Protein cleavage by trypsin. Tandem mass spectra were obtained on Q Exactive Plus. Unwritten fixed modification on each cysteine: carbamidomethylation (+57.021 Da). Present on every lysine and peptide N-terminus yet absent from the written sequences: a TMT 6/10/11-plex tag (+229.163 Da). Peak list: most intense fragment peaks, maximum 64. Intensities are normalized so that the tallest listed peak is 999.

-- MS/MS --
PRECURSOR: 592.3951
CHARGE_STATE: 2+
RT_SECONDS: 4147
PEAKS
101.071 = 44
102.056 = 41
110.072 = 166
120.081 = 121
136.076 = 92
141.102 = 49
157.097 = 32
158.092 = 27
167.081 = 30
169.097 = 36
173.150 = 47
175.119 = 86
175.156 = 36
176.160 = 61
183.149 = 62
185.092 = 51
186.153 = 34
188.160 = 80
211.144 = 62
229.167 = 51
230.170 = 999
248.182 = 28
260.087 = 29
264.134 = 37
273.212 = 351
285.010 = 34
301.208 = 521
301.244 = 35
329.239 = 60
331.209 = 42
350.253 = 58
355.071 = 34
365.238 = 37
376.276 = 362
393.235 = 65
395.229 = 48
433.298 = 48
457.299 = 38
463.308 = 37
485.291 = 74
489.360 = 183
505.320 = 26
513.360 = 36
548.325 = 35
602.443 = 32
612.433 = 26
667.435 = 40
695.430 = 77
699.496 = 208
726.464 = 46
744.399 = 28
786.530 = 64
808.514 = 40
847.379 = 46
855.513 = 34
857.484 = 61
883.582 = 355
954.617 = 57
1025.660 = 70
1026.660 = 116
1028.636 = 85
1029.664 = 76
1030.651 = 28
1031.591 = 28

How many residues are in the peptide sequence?
Residues: 7.

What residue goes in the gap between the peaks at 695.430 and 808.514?
Observed difference: 113.084. Matching residue: leucine or isoleucine (L/I). Residue mass: 113.084.

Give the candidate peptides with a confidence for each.
1) APSPIIK - 99%

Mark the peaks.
{"tag ion": 230.170, "a1+": 273.212, "b1+": 301.208, "y4++": 350.253, "y1+": 376.276, "int. PSPI": 395.229, "a3+": 457.299, "b3+": 485.291, "y2+": 489.360, "y3+": 602.443, "a5+": 667.435, "b5+": 695.430, "y4+": 699.496, "y5+": 786.530, "b6+": 808.514, "y6+": 883.582}

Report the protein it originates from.
72 kDa type IV collagenase (A0A8C0S3U9), residues 315 to 321 (not unique: other genes encoding it, 3).

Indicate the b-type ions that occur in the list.
b1, b3, b5 and b6.